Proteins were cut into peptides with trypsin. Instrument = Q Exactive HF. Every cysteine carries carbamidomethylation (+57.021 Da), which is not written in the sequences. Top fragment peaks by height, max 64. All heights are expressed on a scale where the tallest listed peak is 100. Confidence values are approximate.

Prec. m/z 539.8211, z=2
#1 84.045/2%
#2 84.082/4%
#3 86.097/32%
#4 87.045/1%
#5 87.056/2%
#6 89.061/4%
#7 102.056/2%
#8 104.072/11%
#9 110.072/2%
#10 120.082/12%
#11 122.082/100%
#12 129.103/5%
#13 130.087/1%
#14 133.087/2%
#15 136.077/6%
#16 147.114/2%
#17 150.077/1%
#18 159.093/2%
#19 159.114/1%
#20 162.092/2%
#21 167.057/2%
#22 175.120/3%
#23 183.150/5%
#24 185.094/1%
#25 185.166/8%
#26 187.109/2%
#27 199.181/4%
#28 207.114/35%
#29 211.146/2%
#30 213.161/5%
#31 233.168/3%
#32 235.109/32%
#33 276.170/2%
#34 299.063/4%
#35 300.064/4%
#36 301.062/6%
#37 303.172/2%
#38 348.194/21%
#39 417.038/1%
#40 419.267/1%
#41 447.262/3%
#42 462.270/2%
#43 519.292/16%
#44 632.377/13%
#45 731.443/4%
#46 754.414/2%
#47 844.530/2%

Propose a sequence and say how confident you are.
1. SFLVIGSVTR - 0.99

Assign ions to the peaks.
{"175.120": "y1", "276.170": "y2", "462.270": "y4", "519.292": "y5", "632.377": "y6", "731.443": "y7", "844.530": "y8", "235.109": "b2", "348.194": "b3", "447.262": "b4", "207.114": "a2", "419.267": "a4", "159.114": "SV-CO internal", "185.166": "LV-CO internal", "187.109": "SV internal", "213.161": "LV internal", "86.097": "imm L/I", "120.082": "imm F"}

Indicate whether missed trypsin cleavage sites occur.
Count: 0.